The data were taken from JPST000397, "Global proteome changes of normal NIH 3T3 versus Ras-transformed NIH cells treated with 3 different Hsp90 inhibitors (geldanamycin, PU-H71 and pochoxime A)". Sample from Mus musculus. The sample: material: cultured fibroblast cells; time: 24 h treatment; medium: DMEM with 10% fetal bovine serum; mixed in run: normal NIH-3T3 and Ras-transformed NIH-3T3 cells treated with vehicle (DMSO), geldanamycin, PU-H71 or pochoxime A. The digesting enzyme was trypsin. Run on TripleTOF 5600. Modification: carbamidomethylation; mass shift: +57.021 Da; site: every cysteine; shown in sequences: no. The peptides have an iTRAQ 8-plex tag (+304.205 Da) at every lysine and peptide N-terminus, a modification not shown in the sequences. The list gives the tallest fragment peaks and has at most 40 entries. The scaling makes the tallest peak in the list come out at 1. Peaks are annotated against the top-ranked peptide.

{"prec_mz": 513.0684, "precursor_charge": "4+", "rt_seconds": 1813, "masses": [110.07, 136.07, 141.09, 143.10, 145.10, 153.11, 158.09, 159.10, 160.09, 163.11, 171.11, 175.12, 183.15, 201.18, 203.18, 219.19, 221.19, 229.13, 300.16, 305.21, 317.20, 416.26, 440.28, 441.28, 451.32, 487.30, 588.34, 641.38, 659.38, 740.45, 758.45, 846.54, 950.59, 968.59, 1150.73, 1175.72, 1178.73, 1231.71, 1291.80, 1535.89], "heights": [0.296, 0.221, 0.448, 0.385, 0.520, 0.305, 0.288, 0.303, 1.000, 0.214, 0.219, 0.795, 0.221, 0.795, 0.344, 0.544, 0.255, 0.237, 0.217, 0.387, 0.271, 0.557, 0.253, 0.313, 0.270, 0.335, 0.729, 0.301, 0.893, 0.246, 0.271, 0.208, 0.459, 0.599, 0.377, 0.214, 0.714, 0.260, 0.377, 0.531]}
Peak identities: 158.09 y1-NH3, 175.12 y1, 229.13 y2-NH3, 300.16 y3-NH3, 305.21 cleaved tag, 317.20 y3, 416.26 y4, 441.28 b3²⁺, 487.30 y5, 588.34 y6, 641.38 y7-H2O, 659.38 y7, 740.45 y8-H2O, 758.45 y8, 950.59 b4-H2O, 968.59 b4, 1150.73 a6, 1178.73 b6, 1291.80 b7
Rank 1: SGKSPILVATAVAAR (high)
Elemental formula: C77[13C]14H161N25[15N]2O25 | Theoretical neutral mass: 2048.2567 Da | Precursor error: -6.0 ppm | Matched intensity: 52% | Bond coverage: 10 of 14 | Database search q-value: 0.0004